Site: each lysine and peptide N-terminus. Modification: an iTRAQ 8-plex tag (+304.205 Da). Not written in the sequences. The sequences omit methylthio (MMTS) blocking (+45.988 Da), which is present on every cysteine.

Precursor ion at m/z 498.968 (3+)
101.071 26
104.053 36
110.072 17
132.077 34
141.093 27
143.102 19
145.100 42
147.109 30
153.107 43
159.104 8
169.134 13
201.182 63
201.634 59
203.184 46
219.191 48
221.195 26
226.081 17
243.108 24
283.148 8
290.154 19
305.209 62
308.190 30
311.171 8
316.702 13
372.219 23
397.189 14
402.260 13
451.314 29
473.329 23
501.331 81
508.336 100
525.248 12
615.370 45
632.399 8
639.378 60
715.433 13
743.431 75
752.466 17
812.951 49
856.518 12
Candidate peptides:
1. PVNQLMGK (prob. 99%)
Modified residues: only the fixed ones | Share of listed intensity explained: 46% | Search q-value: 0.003 | Precursor neutral mass: 1493.882 Da | Residues the ladder does not order: none
Explained peaks:
508.336: y2
501.331: b2
743.431: b4
305.209: whole tag
639.378: y3
615.370: b3
104.053: imm(M)
451.314: y1
101.071: imm(Q)
473.329: a2
752.466: y4
402.260: b1
715.433: a4
856.518: b5

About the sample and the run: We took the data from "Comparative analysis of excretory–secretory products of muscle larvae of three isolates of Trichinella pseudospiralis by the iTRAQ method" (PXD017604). This sample is of Trichinella pseudospiralis origin. Sample details: material: excretory-secretory products of muscle larvae; time: muscle larva stage; isolates mixed: USA, Australia, Russia (2 channels each). The digestion used trypsin. MS instrument: Q Exactive.